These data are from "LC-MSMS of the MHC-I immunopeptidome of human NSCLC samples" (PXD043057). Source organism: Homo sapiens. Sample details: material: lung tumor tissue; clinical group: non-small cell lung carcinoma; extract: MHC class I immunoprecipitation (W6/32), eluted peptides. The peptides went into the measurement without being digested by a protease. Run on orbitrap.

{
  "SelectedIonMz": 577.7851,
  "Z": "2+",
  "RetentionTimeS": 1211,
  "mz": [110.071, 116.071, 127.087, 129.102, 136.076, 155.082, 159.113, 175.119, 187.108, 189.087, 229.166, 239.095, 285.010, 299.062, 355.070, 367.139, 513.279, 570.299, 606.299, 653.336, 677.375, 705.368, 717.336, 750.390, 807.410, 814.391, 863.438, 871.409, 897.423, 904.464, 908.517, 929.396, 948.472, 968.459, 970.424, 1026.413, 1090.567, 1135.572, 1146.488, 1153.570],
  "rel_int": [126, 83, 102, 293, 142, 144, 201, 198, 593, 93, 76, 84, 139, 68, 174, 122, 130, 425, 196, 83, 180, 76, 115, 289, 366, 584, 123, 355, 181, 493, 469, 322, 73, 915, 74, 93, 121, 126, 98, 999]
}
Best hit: SVPGPM[Oxidation]GPSGPR [0.99]
Chemical formula: C48H79N15O16S
Calculated monoisotopic mass: 1153.5550 Da
Mass error: +0.6 ppm
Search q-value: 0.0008
Protein match: Collagen alpha-1(I) chain (COL1A1, P02452)
Taxon: Homo sapiens
Measured neutral mass: 1153.556 Da
Residues whose order the peaks leave open: S1-V2, P8-P11
Assigned peaks: y1 175.119 | y5 513.279 | y6 570.299 | y7 717.336 | y8 814.391 | y9 871.409 | y10 968.459 | b2 187.108 | y7-CH4SO 653.336 | y8-CH4SO 750.390 | y9-CH4SO 807.410 | y10-CH4SO 904.464 | a2 159.113